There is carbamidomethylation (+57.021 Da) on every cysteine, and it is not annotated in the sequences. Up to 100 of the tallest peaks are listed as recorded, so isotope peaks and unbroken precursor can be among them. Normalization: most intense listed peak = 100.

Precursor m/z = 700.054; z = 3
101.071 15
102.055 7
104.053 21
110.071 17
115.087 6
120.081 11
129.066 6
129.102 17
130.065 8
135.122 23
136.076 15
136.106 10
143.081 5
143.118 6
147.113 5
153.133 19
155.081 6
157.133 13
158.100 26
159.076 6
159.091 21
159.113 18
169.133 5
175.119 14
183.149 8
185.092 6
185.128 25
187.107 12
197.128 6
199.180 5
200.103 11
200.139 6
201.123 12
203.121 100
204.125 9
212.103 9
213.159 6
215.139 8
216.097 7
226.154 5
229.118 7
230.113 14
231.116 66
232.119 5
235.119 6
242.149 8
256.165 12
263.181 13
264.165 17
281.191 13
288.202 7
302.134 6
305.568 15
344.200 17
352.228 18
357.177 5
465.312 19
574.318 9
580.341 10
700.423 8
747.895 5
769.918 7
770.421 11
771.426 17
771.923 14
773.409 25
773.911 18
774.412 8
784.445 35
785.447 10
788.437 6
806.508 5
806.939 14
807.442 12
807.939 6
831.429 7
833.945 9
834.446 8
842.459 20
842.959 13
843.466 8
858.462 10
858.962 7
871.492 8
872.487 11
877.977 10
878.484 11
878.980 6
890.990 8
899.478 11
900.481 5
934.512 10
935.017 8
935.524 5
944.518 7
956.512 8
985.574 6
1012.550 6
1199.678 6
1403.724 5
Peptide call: MVLAAAGGVEHQQLLDLAQK(+6.02) [0.99]
PTMs: a heavy SILAC label on K20 | Chemical formula: C85[13C]6H154N26O28S | Calculated monoisotopic mass: 2097.1348 Da | Explained intensity: 51% | Backbone bonds with an ion: 13 of 19 | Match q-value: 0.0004 | Species: Mus musculus
Fragment assignments:
a2: 203.12
b2: 231.12
y1-18: 135.12
imm. M: 104.05
y16^2: 842.46
y4: 465.31
y1: 153.13
y3: 352.23
imm. H: 110.07
b3: 344.20
y2-17: 264.17
y14^2: 771.43
imm. Q: 101.07
y15^2: 806.94
y14^2+i: 771.92
y2-18: 263.18
y16^2+i: 842.96
y2: 281.19
internal-LAA: 256.17
y15^2+i: 807.44
internal-AAG: 200.10
b9: 770.42
y17^2+i: 878.48
y1-17: 136.11
y18^2: 934.51
y17^2: 877.98
y5: 580.34
a2+i: 204.13
y16-17^2: 833.95
y18^2+i: 935.02
y16-17^2+i: 834.45
y16^2+2i: 843.47
imm. E: 102.06
y17^2+2i: 878.98
y15^2+2i: 807.94
y10: 1199.68
y18^2+2i: 935.52
y7: 806.51
b2+i: 232.12

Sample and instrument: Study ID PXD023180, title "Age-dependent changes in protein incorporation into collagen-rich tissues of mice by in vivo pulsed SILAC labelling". Sample source (organism): Mus musculus. The sample: treatment: pulsed SILAC heavy lysine diet. Proteolysis: trypsin. MS/MS fragmentation: HCD.